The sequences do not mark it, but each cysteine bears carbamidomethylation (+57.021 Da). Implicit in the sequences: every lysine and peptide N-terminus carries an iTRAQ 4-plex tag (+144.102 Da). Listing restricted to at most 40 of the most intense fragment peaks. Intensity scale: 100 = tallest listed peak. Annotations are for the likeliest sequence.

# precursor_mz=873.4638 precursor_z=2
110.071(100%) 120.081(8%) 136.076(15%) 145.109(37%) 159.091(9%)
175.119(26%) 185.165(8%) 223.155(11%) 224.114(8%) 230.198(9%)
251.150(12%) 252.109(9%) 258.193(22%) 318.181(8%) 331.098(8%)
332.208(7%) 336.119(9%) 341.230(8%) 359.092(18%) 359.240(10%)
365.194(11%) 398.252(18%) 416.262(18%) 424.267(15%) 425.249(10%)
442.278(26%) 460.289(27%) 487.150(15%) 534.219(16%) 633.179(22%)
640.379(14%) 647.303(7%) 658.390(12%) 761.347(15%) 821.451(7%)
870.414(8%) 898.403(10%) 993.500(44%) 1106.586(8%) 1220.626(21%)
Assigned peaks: 258.193 [b1]; 359.240 [b2]; 460.289 [b3]; 658.390 [b5]; 821.451 [b6]; 993.500 [b8]; 1106.586 [b9]; 1220.626 [b10]; 341.230 [b2-H2O]; 442.278 [b3-H2O]; 640.379 [b5-H2O]; 230.198 [a1]; 223.155 [int HL-CO]; 224.114 [int NH-CO]; 251.150 [int HL]; 252.109 [int NH]; 336.119 [int YGD]; 365.194 [int LNH]; 534.219 [int PTYGD]; 647.303 [int PTYGDL]; 110.071 [Imm-H]; 136.076 [Imm-Y]; 145.109 [tag ion]
Shortlist:
1) LTTPTYGDLNHLVSA - 99%
Chemical formula: C75[13C]3H124N19[15N]O25 | Error: +0.7 ppm | Backbone bonds with an ion: 8 of 14 | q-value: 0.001 | Residues the ladder does not order: P4-T5, G7-D8, H11-A15

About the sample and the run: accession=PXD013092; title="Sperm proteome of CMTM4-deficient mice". Organism: Mus musculus. Sample details: material: sperm; itraq mix: Cmtm4 knockout and wild type. Proteins were cut into peptides with trypsin. The experiment used Q Exactive as its mass spectrometer.